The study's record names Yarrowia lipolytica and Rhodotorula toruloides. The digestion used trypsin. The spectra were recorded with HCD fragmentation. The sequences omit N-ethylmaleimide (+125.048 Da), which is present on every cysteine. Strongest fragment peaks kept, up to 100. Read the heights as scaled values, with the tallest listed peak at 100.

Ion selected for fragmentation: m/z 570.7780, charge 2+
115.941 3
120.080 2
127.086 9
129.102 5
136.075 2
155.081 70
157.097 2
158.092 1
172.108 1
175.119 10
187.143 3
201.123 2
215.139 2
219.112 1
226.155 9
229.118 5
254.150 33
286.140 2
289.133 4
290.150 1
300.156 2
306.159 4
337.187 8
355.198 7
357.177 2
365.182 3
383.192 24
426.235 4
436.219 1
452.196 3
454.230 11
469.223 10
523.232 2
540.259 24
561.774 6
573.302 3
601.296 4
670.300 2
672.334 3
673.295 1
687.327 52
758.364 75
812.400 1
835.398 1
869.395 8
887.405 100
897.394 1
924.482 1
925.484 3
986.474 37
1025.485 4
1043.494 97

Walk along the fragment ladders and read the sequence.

For precursor m/z 570.7780 and charge 2+: neutral mass 1139.541 Da.

y ladder from the C-terminus, baseline water + proton = 19.018:
y1 175.119: +156.101 = R
y2 306.159: +131.040 = M
y3 469.223: +163.064 = Y
y4 540.259: +71.036 = A
y5 687.327: +147.068 = F
y6 758.364: +71.037 = A
y7 887.405: +129.041 = E
y8 986.474: +99.069 = V
y9 1043.494: +57.020 = G
Last y ion to whole peptide (MH+): 97.05 = P

b ions: N-terminus first, starting mass one proton (1.007):
b2 155.081: +154.074 = a gap that may be G + P (this step gives no order)
b3 254.150: +99.069 = V
b4 383.192: +129.042 = E
b5 454.230: +71.038 = A
b6 601.296: +147.066 = F
b7 672.334: +71.038 = A
b8 835.398: +163.064 = Y
MH+ less water exceeds the last b ion by 287.14, corresponding to a gap that may be M + R, or T + W (this step gives no order)

With a calculated mass of 1139.543 Da, PGVEAFAYMR is the matched peptide.

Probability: 0.99
Peaks accounted for:
120.08	F immonium
127.09	a2
129.10	GV-CO internal
136.08	Y immonium
155.08	b2
157.10	GV internal
158.09	y1-NH3
175.12	y1
201.12	VE-CO internal
219.11	AF internal
226.16	a3
229.12	VE internal
254.15	b3
286.14	GVE internal
289.13	y2-NH3
290.15	AFA internal
300.16	VEA internal
306.16	y2
355.20	a4
357.18	GVEA internal
365.18	b4-H2O
383.19	b4
426.24	a5
436.22	b5-H2O
452.20	y3-NH3
454.23	b5
469.22	y3
523.23	y4-NH3
540.26	y4
561.77	precursor-H2O++
573.30	a6
601.30	b6
670.30	y5-NH3
672.33	b7
687.33	y5
758.36	y6
835.40	b8
869.40	y7-H2O
887.41	y7
986.47	y8
1025.49	y9-H2O
1043.49	y9